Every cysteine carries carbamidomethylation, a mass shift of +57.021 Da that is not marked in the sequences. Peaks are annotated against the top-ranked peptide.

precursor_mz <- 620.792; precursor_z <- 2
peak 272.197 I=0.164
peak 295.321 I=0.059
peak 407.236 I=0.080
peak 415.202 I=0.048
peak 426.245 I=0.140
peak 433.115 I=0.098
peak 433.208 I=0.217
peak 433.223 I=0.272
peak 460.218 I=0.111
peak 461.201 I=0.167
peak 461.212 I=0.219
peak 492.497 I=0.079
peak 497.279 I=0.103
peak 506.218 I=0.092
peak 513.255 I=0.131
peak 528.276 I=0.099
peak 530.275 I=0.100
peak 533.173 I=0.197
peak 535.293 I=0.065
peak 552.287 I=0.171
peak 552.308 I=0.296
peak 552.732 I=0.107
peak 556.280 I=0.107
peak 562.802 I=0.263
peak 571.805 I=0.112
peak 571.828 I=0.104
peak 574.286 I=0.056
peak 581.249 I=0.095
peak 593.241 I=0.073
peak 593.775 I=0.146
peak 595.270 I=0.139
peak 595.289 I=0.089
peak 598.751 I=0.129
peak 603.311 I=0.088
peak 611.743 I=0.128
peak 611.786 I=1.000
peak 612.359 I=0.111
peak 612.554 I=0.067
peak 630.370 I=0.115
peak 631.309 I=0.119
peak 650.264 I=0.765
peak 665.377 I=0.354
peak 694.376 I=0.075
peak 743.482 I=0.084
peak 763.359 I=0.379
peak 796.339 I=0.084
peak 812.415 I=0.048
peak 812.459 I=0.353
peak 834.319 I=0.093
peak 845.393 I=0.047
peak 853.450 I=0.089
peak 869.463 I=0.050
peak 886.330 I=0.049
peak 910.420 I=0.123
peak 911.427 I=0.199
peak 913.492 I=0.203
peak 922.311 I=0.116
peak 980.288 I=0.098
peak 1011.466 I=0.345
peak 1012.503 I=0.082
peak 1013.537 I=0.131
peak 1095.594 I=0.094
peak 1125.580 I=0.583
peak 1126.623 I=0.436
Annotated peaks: [(426.245, "y4"), (460.218, "b4-H2O"), (461.201, "b4-NH3"), (552.287, "y6-H3PO4"), (571.805, "precursor-H3PO4++"), (574.286, "b5-NH3"), (593.241, "y5"), (611.786, "precursor-H2O++"), (631.309, "b6-NH3"), (650.264, "y6"), (665.377, "y7-H3PO4"), (763.359, "y7"), (910.420, "y8"), (913.492, "y9-H3PO4"), (1011.466, "y9")]
Suggested sequence: QTTFLGS(ph)PGPR
Assignment confidence: 99%
Mods: phosphorylation on S7
Chemical formula: C51H82N15O19P
Theoretical neutral mass: 1239.5649 Da
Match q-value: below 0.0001
Protein: Oxysterol-binding protein-related protein 5 (OSBPL5, Q9H0X9)
Residues: 741-751
Protein's organism: Homo sapiens
Precursor neutral mass: 1239.569 Da
Order not shown by the fragments: Q1-T2, P8-R11

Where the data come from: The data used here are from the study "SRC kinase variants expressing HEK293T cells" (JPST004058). The sample comes from Homo sapiens. Conditions of this sample: strain: HEK293T; material: cell lysate; extract: TiO2 phosphopeptide enrichment. enzyme=trypsin.